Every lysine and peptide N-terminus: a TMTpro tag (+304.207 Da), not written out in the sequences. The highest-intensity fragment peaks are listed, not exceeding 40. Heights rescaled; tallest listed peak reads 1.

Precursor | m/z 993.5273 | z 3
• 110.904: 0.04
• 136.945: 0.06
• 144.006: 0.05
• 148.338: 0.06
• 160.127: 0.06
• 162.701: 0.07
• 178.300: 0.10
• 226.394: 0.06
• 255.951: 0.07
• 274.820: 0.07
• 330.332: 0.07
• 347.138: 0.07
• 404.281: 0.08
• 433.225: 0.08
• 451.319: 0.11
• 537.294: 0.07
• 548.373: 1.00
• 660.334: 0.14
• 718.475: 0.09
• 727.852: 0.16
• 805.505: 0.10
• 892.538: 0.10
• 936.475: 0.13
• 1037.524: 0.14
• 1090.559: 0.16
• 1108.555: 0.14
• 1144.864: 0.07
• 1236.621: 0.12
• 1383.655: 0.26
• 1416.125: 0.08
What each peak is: 347.138 -> internal AM(ox)Q; 404.281 -> b1; 451.319 -> y1; 548.373 -> y2; 718.475 -> y4; 805.505 -> y5; 892.538 -> y6; 936.475 -> b6; 1037.524 -> b7; 1090.559 -> b8-H2O; 1108.555 -> b8; 1236.621 -> b9; 1383.655 -> b10
Suggested sequence: VAM(ox)QDATAQM(ox)AMLQFISSGLPK
Conf.: probable, 95%
Alternative assignments: none close
Elemental formula: C117[13C]14H218N28[15N]4O39S3
Mass error: +1.0 ppm
Cleavages seen: 11 of 21
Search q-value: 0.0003
Protein match: Aconitate hydratase, mitochondrial (Aco2, Q99KI0)
Protein positions: 96-117
Species: Mus musculus
Observed mass: 2977.560 Da
Stretches of unproven order: A2-A6, A11-I16, G19-L20

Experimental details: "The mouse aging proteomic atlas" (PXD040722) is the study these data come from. Species: Mus musculus. Experimental condition: strain: C57BL/6J; genotype: wild type; mixed in run: ages 6, 15, 24 and 30 months. For digestion, trypsin was used. Instrument = Orbitrap Fusion Lumos.